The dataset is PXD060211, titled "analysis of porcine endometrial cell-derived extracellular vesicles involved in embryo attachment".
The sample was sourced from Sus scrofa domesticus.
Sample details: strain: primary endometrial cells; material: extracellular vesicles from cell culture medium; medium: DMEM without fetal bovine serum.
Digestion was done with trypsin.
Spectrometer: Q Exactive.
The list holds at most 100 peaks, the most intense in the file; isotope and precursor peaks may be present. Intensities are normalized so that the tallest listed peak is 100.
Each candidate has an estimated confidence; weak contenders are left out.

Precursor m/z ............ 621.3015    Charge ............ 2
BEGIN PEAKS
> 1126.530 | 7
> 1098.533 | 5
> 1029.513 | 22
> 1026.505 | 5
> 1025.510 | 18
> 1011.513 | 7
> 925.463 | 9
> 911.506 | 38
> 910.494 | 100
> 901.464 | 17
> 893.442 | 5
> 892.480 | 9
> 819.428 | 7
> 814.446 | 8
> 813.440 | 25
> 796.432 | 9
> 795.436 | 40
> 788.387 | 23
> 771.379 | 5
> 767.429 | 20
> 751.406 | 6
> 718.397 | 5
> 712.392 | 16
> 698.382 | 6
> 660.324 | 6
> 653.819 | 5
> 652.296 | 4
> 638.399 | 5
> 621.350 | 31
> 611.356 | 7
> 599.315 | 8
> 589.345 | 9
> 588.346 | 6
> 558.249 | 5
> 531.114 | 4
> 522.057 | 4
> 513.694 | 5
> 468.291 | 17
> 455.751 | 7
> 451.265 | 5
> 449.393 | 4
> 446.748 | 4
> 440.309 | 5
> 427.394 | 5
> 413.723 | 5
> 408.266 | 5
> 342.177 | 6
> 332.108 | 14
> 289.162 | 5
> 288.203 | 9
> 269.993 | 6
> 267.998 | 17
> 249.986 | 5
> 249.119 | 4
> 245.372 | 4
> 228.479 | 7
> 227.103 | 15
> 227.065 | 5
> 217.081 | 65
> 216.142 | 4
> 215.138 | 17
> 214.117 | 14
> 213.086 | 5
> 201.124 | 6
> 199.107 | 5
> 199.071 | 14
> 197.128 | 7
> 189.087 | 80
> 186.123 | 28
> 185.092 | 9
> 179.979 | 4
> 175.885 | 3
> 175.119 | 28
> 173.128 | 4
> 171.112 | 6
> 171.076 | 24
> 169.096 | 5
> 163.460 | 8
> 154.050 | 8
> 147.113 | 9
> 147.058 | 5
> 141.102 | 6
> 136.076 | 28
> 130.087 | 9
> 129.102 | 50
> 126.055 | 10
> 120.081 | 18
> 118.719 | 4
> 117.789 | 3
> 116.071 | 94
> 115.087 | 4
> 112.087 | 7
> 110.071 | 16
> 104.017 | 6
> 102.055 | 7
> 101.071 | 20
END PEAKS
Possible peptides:
- SEDPTLRPTEP - 99%
Modified residues: none | Formula: C52H84N14O21 | Theoretical neutral mass: 1240.5935 Da | Error: -4.1 ppm | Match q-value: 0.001 | From protein: Ammonium transporter Rh type C (RHCG, Q19KI0) | Protein positions: 450-460 | Organism: Sus scrofa | Order not shown by the fragments: S1-E2, R7-E10
Assigned peaks: 116.071 is y1, 599.315 is y5, 712.392 is y6, 813.440 is y7, 910.494 is y8, 455.751 is y8²⁺, 1025.510 is y9, 217.081 is b2, 332.108 is b3, 1126.530 is b10, 227.103 is y2-H2O, 795.436 is y7-H2O, 892.480 is y8-H2O, 446.748 is y8-H2O²⁺, 199.071 is b2-H2O, 189.087 is a2, 1098.533 is a10, 171.112 is internal-PT-CO, 185.092 is internal-DP-CO, 197.128 is internal-TL-H2O, 199.107 is internal-PT, 213.086 is internal-DP, 215.138 is internal-TL, 468.291 is internal-PTLR, 102.055 is E immonium, 112.087 is R-NH3 immonium, 216.142 is internal-TL iso1, 814.446 is y7 iso1, 1026.505 is y9 iso1